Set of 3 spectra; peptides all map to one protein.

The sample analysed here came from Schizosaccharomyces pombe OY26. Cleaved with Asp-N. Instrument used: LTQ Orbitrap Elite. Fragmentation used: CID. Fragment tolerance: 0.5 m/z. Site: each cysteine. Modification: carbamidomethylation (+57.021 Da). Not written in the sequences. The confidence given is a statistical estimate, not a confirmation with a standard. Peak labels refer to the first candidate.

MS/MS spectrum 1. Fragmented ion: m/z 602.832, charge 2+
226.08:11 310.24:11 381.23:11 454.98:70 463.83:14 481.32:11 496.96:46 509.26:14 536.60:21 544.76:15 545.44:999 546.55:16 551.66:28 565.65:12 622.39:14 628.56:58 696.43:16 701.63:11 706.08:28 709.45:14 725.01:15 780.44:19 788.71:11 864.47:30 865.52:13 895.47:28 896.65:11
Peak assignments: y(2) 310.24 | y(3) 381.23 | y(4) 509.26 | y(7) 864.47 | y(8)^2 496.96 | y(9)^2 545.44 | b(6) 696.43 | b(8) 895.47 | y(7) M+1 865.52 | b(8) M+1 896.65
Proposed peptide: DPKELLQAKY
Estimated confidence: secure

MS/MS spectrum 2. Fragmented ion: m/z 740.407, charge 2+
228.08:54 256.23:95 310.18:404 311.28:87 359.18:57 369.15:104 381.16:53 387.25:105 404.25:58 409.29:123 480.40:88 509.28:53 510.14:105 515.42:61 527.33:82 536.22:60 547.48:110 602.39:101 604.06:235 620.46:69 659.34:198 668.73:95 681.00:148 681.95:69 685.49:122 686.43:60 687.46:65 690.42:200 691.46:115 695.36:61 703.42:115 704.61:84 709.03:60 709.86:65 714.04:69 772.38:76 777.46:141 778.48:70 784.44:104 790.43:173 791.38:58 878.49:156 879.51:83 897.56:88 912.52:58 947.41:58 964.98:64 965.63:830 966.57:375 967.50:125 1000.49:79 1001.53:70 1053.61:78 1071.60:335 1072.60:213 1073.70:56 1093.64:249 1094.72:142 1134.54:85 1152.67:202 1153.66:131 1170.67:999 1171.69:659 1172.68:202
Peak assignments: y(2) 310.18 | y(3) 409.29 | y(4) 480.40 | y(6) 690.42 | y(7) 777.46 | y(8) 878.49 | y(9) 965.63 | y(10) 1093.64 | y(10)^2 547.48 | y(11)^2 604.06 | b(4) 387.25 | b(5) 515.42 | b(6) 602.39 | b(7) 703.42 | b(8) 790.43 | b(10) 1000.49 | b(11) 1071.60 | b(12) 1170.67 | b(3)-18 256.23 | b(4)-18 369.15 | b(8)-18 772.38 | b(11)-18 1053.61 | b(12)-18 1152.67 | a(4) 359.18 | y(6) M+1 691.46 | y(7) M+1 778.48 | b(8) M+1 791.38 | y(8) M+1 879.51 | y(9) M+1 966.57 | b(11) M+1 1072.60 | y(10) M+1 1094.72 | b(12) M+1 1171.69
Proposed peptide: GSELKSTSPLAVKY
Estimated confidence: secure

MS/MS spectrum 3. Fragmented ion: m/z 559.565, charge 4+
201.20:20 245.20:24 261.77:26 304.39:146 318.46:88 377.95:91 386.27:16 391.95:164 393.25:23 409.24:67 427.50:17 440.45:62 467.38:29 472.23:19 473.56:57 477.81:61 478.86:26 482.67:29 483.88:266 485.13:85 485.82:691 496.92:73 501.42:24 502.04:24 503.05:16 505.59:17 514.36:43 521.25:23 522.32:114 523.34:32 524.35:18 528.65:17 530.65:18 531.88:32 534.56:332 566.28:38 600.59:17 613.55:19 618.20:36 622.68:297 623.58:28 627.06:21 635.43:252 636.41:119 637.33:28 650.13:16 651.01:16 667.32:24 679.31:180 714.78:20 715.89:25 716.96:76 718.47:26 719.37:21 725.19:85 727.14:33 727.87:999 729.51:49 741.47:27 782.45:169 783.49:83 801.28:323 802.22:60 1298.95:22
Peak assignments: y(6) 741.47 | y(8)^2 501.42 | y(9)^3 377.95 | y(10)^2 622.68 | y(11)^2 679.31 | y(12)^2 727.87 | y(13)^2 801.28 | y(13)^3 534.56 | b(3) 409.24 | b(4) 522.32 | b(4)^2 261.77 | b(5) 635.43 | b(5)^2 318.46 | b(6) 782.45 | b(6)^2 391.95 | b(7)^2 440.45 | b(8)^2 496.92 | y(12)-18^2 718.47 | b(5) M+1 636.41 | b(6) M+1 783.49
Proposed peptide: DRHLIFPLLEFLSLRQTH
Estimated confidence: secure

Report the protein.
Eukaryotic translation initiation factor 3 subunit E (int6, O94513).

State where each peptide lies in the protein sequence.
GSELKSTSPLAVKY (2-15), DRHLIFPLLEFLSLRQTH (26-43), DPKELLQAKY (44-53).

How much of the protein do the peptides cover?
A total of 42 of 501 residues (8%).